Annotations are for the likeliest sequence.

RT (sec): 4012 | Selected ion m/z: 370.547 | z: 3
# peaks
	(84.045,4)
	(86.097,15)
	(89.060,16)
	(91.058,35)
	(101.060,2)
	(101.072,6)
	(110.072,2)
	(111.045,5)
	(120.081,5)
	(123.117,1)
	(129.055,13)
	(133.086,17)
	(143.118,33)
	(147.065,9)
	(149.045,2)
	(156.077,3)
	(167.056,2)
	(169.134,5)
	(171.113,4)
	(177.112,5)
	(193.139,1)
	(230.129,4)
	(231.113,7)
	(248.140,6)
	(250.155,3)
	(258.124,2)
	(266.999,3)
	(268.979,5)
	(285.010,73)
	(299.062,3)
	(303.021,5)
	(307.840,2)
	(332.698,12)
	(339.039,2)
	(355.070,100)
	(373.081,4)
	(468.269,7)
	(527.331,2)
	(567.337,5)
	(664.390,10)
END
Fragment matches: 156.077 (y1), 468.269 (y4), 567.337 (y5), 664.390 (y6), 332.698 (y6++), 171.113 (b2), 143.118 (a2), 84.045 (immonium Q-NH3), 86.097 (immonium L/I), 101.072 (immonium Q), 110.072 (immonium H), 120.081 (immonium F)
ID: GLQFPVGRVH
Estimated probability: 99%
Modified residues: none; Intensity explained: 24%; Cleavages seen: 5 of 9; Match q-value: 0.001; Precursor neutral mass: 1108.619 Da

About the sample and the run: The sample analysed here came from Homo sapiens. Sample conditions: strain: HAP1; material: cultured cells; extract: HLA class I immunopeptides (W6/32 immunoprecipitation). These peptides were analyzed without prior protease digestion. MS2 spectra: HCD, acquired on Q Exactive HF.